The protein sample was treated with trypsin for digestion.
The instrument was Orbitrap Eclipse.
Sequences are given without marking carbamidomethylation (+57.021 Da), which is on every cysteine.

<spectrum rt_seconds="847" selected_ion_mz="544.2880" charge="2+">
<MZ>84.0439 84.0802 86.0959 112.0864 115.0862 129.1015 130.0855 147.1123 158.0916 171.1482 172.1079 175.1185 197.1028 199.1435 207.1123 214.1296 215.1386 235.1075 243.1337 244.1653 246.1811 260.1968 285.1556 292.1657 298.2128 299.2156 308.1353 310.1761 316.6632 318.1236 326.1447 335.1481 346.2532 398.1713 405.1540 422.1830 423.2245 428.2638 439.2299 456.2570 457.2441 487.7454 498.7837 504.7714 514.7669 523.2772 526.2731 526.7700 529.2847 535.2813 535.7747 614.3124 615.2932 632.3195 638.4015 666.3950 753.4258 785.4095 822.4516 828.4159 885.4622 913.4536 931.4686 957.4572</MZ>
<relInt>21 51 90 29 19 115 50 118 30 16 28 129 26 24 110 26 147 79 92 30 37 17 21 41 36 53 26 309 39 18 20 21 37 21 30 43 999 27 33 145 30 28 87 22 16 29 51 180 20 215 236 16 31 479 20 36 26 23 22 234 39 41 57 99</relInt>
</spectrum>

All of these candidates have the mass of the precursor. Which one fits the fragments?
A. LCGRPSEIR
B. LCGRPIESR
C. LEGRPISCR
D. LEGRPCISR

C (LEGRPISCR). A count of matched b and y ions gives 3 for A, 3 for B, 12 for C and 8 for D.

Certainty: 99%
Marked peaks: y1 175.1185, y2 335.1481, y3 422.1830, y5 632.3195, y5++ 316.6632, y7++ 423.2245, y8++ 487.7454, b2 243.1337, b4 456.2570, b6 666.3950, b7 753.4258, b8 913.4536, y1-NH3 158.0916, y2-NH3 318.1236, y3-NH3 405.1540, y5-H2O 614.3124, y5-NH3 615.2932, y7-NH3 828.4159, y8-NH3 957.4572, b4-NH3 439.2299, a2 215.1386, a4 428.2638, a6 638.4015, a8 885.4622, p-H2O++ 535.2813, p-NH3++ 535.7747, int. GR 214.1296, E-H2O immonium 84.0439, L/I immonium 86.0959, R-NH3 immonium 112.0864